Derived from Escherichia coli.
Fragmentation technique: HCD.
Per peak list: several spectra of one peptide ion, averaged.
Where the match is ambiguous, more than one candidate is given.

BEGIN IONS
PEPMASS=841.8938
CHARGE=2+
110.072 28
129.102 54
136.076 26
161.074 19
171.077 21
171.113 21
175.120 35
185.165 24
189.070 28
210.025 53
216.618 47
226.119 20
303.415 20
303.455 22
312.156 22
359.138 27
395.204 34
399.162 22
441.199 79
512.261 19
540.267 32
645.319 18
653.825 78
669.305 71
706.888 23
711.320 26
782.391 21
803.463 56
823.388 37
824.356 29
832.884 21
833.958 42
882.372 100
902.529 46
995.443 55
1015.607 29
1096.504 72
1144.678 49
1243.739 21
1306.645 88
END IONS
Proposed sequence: GMSTPLTLGNGSGN(deam)GYR
How sure: fairly high
Share of listed intensity explained: 37%
Residues the ladder does not order: G1-M2, S3-T4, P5-L6, T7-L8, G9-N14, G15-Y16
Assignments:
mz,ion
175.120,y1
395.204,y3
882.372,y9
1096.504,y11
1306.645,y13
653.825,y13++
189.070,b2
645.319,y13-NH3++
359.138,b4-H2O
161.074,a2
832.884,prec-H2O++
171.113,internal LG
136.076,Imm-Y